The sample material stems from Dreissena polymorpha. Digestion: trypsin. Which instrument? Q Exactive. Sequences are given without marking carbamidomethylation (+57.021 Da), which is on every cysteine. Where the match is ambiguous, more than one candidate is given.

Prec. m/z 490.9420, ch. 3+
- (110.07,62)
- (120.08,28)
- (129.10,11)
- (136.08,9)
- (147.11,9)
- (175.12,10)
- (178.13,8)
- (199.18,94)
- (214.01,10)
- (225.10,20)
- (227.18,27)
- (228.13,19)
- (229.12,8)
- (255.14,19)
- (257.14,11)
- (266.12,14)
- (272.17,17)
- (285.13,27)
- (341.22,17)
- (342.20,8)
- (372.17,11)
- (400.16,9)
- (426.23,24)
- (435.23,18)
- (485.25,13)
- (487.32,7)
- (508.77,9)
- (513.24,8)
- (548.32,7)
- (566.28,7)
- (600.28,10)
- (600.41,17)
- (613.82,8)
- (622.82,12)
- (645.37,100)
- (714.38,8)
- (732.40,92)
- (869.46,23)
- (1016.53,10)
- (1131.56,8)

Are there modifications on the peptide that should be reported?
No, none to report.

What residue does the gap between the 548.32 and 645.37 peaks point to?
The difference is 97.05, which corresponds to proline (P), residue mass 97.05.

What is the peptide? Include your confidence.
ILLDFHSPYLPR
How sure: 0.99
Close rivals: none found

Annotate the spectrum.
Imm-H	110.07
Imm-F	120.08
Imm-Y	136.08
y1	175.12
a2	199.18
internal HS	225.10
b2	227.18
internal LD	229.12
y2-NH3	255.14
internal FH-CO	257.14
y2	272.17
internal FH	285.13
internal LLD	342.20
internal FHS	372.17
internal DFH	400.16
y7-H2O 2+	426.23
y7 2+	435.23
y8 2+	508.77
internal LDFH	513.24
y4	548.32
y9 2+	566.28
y10-H2O 2+	613.82
y10 2+	622.82
y5	645.37
y6	732.40
y7	869.46
y8	1016.53
y9	1131.56

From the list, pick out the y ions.
y1, y2, y4, y5, y6, y7, y8, y9 and y10.

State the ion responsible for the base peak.
Assignment for m/z 645.37: y5, i.e. the last 5 residues (PYLPR), charge 1+.

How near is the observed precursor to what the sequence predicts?
Compared with the calculated m/z (490.9416), the error amounts to +0.7 ppm.

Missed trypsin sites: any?
No missed cleavages.